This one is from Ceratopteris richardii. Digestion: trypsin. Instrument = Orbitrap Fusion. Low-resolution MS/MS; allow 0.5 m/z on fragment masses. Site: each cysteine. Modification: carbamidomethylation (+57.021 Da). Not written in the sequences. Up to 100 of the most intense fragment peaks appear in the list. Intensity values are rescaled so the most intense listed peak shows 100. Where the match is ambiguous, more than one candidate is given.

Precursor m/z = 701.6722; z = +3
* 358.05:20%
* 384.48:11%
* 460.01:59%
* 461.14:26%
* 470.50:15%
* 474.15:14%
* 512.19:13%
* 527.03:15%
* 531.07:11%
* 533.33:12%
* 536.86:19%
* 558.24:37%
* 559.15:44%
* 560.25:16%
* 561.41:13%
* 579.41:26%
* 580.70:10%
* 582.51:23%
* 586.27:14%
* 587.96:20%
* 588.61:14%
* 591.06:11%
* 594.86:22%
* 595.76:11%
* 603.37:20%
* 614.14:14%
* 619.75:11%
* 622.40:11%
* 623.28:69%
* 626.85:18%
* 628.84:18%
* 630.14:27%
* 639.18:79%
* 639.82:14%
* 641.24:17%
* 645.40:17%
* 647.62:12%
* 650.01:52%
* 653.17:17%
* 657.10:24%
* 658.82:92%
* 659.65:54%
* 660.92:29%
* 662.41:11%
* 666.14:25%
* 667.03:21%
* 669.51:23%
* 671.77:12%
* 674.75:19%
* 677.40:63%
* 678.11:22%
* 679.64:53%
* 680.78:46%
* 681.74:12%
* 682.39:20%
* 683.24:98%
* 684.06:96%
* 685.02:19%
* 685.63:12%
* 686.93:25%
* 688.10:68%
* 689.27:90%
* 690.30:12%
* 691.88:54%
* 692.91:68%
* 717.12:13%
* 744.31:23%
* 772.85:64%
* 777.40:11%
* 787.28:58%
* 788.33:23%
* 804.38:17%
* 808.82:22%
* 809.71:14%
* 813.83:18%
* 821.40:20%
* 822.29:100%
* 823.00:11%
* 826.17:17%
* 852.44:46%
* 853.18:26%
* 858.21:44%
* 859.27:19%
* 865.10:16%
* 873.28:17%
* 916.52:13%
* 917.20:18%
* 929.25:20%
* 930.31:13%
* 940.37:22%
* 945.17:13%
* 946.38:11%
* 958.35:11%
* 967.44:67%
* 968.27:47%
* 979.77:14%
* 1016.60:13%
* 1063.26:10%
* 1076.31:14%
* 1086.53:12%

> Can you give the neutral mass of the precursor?
The neutral mass is 2101.995 Da, from (m/z − 1.00728) × 3.

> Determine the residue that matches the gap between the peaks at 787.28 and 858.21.
Subtraction gives 70.93, which matches the residue mass of alanine (A) (71.04).

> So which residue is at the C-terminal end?
Lysine, written K.

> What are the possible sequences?
SNRPLDEQSM[Oxidation]AAVEVPSEK - 0.99

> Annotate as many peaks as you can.
358.05,b3
460.01,y4
559.15,y5
560.25,y5 isotope
623.28,b11++
658.82,b12++
683.24,b6
688.10,y6
772.85,b14++
787.28,y7
788.33,y7 isotope
822.29,b15++
858.21,y8
859.27,y8 isotope
873.28,y16++
929.25,y9
930.31,y9 isotope
940.37,b8
1076.31,y10

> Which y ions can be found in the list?
y4, y5, y6, y7, y8, y9, y10 and y16.

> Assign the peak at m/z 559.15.
The peak at m/z 559.15 comes from y5, that is, the last 5 residues (VPSEK), charge 1+.

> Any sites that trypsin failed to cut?
It has none.